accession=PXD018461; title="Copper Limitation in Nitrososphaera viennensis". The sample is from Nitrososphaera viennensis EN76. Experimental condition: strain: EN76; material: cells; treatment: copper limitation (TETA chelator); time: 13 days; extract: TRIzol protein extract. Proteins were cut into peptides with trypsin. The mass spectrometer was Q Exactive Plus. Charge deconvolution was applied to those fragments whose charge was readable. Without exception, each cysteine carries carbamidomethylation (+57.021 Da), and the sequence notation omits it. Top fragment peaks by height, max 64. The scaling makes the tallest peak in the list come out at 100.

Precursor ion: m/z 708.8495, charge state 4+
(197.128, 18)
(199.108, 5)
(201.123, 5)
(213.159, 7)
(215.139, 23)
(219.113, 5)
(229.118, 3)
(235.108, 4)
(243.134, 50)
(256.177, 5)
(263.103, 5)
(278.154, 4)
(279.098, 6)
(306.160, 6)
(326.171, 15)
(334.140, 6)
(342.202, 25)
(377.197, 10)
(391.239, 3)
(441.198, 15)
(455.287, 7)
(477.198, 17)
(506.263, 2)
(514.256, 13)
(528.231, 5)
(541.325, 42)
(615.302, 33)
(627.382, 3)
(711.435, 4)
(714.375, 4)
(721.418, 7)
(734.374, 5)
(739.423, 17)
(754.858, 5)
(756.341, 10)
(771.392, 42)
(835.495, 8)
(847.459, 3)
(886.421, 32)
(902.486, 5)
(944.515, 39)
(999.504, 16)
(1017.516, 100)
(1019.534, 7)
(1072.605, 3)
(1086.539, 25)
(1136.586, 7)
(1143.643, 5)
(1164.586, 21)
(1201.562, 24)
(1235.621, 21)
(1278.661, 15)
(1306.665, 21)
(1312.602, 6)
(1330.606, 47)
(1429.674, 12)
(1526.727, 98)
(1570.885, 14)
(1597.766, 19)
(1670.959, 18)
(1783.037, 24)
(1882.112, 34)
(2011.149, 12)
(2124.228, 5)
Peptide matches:
#1 VRVWPTYDFAAPVEDSLDGVTHAMR: 99%
Backbone bonds with an ion: 20 of 24; Source protein: Glutamate--tRNA ligase (gltX, A0A060HN78); Position in protein: 305-329; Taxon: Nitrososphaera viennensis; Order not shown by the fragments: V1-R2, V3-W4, P5-T6, M24-R25
Assigned peaks:
y(2) 306.160
y(3) 377.197
y(4) 514.256
y(5) 615.302
y(6) 714.375
y(7) 771.392
y(8) 886.421
y(9) 999.504
y(10) 1086.539
y(11) 1201.562
y(12) 1330.606
y(13) 1429.674
y(14) 1526.727
y(15) 1597.766
b(2) 256.177
b(4) 541.325
b(6) 739.423
b(7) 902.486
b(8) 1017.516
b(9) 1164.586
b(10) 1235.621
b(11) 1306.665
y(12)-H2O 1312.602
y(14)-H2O^2 754.858
b(6)-H2O 721.418
a(6) 711.435
a(9) 1136.586
a(11) 1278.661
int PV 197.128
int PT 199.108
int SL 201.123
int FA 219.113
int VE 229.118
int DF-CO 235.108
int DF 263.103
int YD 279.098
int PVE 326.171
int DFA 334.140
int PVED 441.198
int PTYD 477.198
int PVEDS 528.231